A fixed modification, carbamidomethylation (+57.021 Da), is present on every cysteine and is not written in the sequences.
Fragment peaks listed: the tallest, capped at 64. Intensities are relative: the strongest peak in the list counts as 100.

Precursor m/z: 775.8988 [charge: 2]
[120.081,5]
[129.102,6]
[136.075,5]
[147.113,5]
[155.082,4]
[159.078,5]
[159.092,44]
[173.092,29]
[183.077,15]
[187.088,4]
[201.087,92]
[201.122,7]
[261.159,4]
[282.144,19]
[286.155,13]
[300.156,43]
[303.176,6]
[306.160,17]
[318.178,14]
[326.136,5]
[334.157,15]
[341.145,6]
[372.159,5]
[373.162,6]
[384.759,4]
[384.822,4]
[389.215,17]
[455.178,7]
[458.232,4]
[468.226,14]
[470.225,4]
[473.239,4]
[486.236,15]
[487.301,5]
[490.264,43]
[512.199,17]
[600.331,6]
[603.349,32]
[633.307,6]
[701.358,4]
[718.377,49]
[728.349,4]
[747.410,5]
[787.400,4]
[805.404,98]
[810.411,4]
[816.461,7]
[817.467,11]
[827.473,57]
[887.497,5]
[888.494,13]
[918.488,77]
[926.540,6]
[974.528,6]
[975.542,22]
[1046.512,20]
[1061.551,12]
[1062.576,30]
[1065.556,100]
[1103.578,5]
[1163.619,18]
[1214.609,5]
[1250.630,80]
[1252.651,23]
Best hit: EAVWFLSN(+0.98)ITAGNK (firm)
Elemental formula: C71H107N17O22
Calculated monoisotopic mass: 1549.7777 Da
Precursor mass error: +3.5 ppm
Matched intensity: 66%
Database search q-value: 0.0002
Ions assigned: y1 (147.113) | y2 (261.159) | y3 (318.178) | y4 (389.215) | y5 (490.264) | y6 (603.349) | y7 (718.377) | y8 (805.404) | y9 (918.488) | y10 (1065.556) | b2 (201.087) | b3 (300.156) | b4 (486.236) | b5 (633.307) | b9 (1061.551) | y1-H2O (129.102) | y5-NH3 (473.239) | y7-NH3 (701.358) | y8-H2O (787.400) | b2-H2O (183.077) | b3-H2O (282.144) | b4-H2O (468.226) | a2 (173.092) | internal LS (201.122) | internal VW (286.155) | internal WF-CO (306.160) | internal WF (334.157) | imm(F) (120.081) | imm(W) (159.092)

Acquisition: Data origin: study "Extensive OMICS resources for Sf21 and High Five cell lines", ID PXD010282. The study covers Spodoptera frugiperda and Trichoplusia ni. Sample details: strain: High Five; material: cells; extract: tryptic peptides, high pH reversed-phase prefractionated; method: MaxQuant Andromeda peak list, HCD FTMS. Proteolytic enzyme: trypsin. These are deconvoluted peaks, so an ion of higher charge, the precursor included, can appear at its 1+ m/z.